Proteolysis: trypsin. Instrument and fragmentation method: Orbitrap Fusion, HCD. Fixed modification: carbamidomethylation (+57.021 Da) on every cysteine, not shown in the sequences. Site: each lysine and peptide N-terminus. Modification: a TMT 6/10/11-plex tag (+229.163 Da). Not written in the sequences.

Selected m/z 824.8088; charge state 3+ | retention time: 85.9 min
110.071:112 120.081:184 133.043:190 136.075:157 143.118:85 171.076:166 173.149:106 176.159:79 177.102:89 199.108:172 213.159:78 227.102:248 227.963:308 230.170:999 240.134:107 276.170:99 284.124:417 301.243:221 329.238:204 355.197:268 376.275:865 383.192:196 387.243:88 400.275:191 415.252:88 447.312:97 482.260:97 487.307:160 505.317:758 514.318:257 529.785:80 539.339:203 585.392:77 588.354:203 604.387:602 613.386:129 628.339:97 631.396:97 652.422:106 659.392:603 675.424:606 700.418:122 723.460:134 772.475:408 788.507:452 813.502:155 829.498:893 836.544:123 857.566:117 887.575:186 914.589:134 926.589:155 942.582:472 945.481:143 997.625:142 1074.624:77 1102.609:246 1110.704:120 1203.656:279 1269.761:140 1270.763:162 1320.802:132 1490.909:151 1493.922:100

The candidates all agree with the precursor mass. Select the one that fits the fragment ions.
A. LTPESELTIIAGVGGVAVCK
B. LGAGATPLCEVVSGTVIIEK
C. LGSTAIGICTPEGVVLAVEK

Candidate C: LGSTAIGICTPEGVVLAVEK. Looking at matched b and y ions, we get 1 for A, 4 for B and 16 for C.

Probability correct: 99%
Peak annotations:
- imm C(cam), 133.043
- TP internal, 199.108
- VL internal, 213.159
- PE internal, 227.102
- whole tag, 230.170
- PEG internal, 284.124
- y1, 376.275
- PEGV internal, 383.192
- b2, 400.275
- PEGVV internal, 482.260
- b3, 487.307
- y2, 505.317
- b4, 588.354
- y3, 604.387
- a5, 631.396
- b5, 659.392
- y4, 675.424
- b6, 772.475
- y5, 788.507
- b7, 829.498
- y6, 887.575
- a8, 914.589
- b8, 942.582
- a9, 1074.624
- b9, 1102.609
- b10, 1203.656
- y10, 1269.761
- y10 isotope, 1270.763